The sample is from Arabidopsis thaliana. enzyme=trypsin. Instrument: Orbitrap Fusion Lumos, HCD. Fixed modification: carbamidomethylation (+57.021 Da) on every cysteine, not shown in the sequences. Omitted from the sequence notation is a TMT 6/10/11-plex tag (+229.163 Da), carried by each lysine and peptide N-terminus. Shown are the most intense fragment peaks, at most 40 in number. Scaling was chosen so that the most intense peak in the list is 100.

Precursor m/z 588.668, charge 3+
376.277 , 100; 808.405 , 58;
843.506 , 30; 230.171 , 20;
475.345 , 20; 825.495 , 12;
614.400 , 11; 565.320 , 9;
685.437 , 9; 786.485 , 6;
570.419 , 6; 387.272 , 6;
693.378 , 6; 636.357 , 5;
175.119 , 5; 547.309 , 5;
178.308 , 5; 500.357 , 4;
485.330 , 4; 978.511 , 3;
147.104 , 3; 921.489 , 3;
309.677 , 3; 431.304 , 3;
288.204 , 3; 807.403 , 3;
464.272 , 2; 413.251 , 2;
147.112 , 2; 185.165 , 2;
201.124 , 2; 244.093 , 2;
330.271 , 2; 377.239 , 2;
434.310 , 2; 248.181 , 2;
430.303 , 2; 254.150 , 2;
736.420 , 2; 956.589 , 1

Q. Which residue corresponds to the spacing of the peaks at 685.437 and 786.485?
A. Measured gap 101.048 versus residue mass 101.048: a match to threonine (T).

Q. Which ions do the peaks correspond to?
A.
ion	m/z
y1	175.119
y2	288.204
y3	387.272
y4	500.357
y5	614.400
y6	685.437
y7	786.485
y8	843.506
y9	956.589
b1	377.239
b2	464.272
b3	565.320
b4	636.357
b5	693.378
b6	808.405
b7	921.489
b8	978.511
y8-H2O	825.495
y8-H2O^2	413.251
b3-H2O	547.309
int AGD	244.093
tag ion	230.171

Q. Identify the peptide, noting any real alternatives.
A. FSTAGDIGTANIVLR
Assignment confidence: firm

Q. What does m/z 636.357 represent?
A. m/z 636.357: b4, the first 4 residues (FSTA), charge 1+.

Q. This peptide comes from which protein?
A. Proliferating cellular nuclear antigen 1 (PCNA, Q9M7Q7), residues 169 to 183 (other genes whose proteins hold it: 1).

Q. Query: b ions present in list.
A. b1, b2, b3, b4, b5, b6, b7 and b8.